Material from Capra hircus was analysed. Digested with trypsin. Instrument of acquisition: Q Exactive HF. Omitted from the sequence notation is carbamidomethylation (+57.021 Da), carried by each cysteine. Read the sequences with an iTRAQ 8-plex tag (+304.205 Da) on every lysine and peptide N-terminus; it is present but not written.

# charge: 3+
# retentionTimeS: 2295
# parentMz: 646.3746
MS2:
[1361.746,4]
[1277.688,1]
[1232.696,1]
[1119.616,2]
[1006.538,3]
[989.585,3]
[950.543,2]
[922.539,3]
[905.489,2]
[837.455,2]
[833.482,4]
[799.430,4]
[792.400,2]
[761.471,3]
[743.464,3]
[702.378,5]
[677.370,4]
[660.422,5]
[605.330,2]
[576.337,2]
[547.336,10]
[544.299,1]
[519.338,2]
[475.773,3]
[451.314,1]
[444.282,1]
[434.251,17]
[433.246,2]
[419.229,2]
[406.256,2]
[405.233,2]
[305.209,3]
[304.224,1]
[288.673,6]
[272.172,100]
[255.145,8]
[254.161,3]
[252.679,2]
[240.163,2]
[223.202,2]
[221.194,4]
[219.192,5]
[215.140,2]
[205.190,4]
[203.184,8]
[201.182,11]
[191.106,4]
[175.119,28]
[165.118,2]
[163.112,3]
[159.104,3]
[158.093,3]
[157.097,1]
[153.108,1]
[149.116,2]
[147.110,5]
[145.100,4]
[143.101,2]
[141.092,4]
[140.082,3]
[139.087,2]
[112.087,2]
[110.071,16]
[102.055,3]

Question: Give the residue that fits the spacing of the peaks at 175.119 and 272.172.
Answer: Here the gap is 97.053, a match for proline (P) with its residue mass of 97.053.

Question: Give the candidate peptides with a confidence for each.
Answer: ELLTLDEKDPR (almost certain, 99%)

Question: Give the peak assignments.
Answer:
- E immonium, 102.055
- R-NH3 immonium, 112.087
- y1-NH3, 158.093
- y1, 175.119
- LT internal, 215.140
- y2-H2O, 254.161
- y2-NH3, 255.145
- y2, 272.172
- a1, 406.256
- b1, 434.251
- a2, 519.338
- b2, 547.336
- b3, 660.422
- b4-H2O, 743.464
- b4, 761.471
- DEKD internal, 792.400
- b9^2, 833.482
- b6, 989.585
- y8, 1277.688

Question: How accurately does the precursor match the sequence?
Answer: The error is -3.7 ppm relative to the theoretical m/z of 646.3770.

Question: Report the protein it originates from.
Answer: Small ribosomal subunit protein uS4 (A0A8C2S104), residues 59 to 69; the same sequence is also encoded elsewhere (other genes: 3).

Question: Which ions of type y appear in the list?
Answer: y1, y2 and y8.

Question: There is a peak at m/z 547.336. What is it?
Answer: The peak at m/z 547.336 is assigned to b2, which represents the first 2 residues (EL), charge 1+.